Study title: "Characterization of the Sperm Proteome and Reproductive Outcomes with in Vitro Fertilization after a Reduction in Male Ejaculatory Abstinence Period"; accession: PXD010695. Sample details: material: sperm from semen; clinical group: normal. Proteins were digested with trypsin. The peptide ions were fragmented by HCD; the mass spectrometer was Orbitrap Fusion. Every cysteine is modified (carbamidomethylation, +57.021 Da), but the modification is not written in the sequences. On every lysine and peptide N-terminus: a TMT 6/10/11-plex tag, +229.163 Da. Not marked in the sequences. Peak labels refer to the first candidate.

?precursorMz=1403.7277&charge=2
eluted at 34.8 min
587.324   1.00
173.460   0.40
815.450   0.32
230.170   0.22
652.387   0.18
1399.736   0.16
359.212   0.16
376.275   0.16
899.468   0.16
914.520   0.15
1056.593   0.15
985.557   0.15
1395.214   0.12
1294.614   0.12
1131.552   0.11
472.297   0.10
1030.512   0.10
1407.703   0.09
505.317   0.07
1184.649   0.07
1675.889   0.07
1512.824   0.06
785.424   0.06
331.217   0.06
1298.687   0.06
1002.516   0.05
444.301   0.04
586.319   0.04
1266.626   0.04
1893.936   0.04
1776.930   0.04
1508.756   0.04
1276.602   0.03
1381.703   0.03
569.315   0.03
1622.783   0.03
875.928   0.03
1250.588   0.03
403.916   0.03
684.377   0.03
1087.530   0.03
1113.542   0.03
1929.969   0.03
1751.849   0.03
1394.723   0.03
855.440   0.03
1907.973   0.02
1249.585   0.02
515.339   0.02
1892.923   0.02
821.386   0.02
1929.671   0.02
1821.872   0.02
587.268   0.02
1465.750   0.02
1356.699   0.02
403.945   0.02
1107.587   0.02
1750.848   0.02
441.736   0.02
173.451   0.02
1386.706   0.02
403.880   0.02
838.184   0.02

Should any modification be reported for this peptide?
No modification to report.

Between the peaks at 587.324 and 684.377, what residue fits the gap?
The spacing of 97.053 matches proline (P), whose residue mass is 97.053.

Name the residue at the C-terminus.
It is lysine (K).

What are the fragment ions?
y(1) +K 376.275
y(2) +E 505.317
y(3) +F 652.387
y(4) +Y 815.450
y(5) +V 914.520
y(6) +A 985.557
y(7) +A 1056.593
y(8) +Q 1184.649
y(9) +N 1298.687
y(10) +T 1399.736
y(11) +I 1512.824
y(12) +Y 1675.889
y(13) +T 1776.930
y(14) +M 1907.973
b(1) +E 359.212
b(2) +L 472.297
b(3) +D 587.324
b(4) +P 684.377
b(5) +T 785.424
b(6) +N 899.468
b(7) +M 1030.512
b(8) +T 1131.552
b(9) +Y 1294.614
b(10) +I 1407.703
b(11) +T 1508.756
b(12) +N 1622.783
b(13) +Q 1750.848
b(14) +A 1821.872
b(15) +A 1892.923
y(15)-18^2 1002.516
b(3)-18 569.315
b(8)-18 1113.542
b(9)-18 1276.602
a(1) 331.217
a(2) 444.301
a(9) 1266.626
prec-18^2 1394.723
prec-17^2 1395.214
intact tag 230.170
b(13) 13C 1751.849
b(15) 13C 1893.936

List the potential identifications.
ELDPTNMTYITNQAAVYFEK [almost certain, 99%]